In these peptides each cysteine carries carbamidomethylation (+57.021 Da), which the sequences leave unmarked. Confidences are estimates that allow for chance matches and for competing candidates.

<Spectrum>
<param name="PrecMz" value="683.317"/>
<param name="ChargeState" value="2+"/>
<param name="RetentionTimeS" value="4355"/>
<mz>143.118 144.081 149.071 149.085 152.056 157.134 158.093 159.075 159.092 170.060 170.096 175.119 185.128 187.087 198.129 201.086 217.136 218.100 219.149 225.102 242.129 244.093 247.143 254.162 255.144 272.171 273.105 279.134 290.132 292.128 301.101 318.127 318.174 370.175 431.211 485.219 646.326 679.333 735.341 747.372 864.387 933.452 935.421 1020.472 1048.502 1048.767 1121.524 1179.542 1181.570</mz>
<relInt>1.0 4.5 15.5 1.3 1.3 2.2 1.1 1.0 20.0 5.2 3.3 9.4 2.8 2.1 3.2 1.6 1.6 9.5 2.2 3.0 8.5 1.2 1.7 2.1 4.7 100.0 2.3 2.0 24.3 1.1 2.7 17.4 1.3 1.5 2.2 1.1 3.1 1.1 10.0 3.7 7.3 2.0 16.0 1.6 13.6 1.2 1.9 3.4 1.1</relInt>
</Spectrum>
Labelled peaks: 157.134 int(IA-CO); 158.093 y1-NH3; 159.092 immonium W; 175.119 y1; 185.128 int(IA); 201.086 int(AE); 244.093 int(QD); 254.162 y2-H2O; 255.144 y2-NH3; 272.171 y2; 290.132 a2; 292.128 int(YQ); 318.127 b2; 370.175 y3-NH3; 431.211 b3; 735.341 y6; 864.387 y7; 935.421 y8; 1048.502 y9; 1179.542 y10
Proposed peptide: WMIAEGYQDPR (99%)
Mods: none | Chemical formula: C61H88N16O18S | Calculated monoisotopic mass: 1364.6183 Da | Explained intensity: 73% | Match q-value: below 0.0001 | Source protein: Aconitate hydratase B (acnB, Q1LCH1) | Species: Cupriavidus metallidurans | Observed mass: 1364.619 Da | Residues the ladder does not order: G6-D9

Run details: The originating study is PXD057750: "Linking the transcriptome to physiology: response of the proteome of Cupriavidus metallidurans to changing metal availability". Species sampled: Cupriavidus metallidurans CH34. Experimental condition: medium: Tris-buffered mineral salt medium with sodium gluconate. The digest was prepared with trypsin. Instrument used: Orbitrap Exploris 480. Fragmentation used: HCD.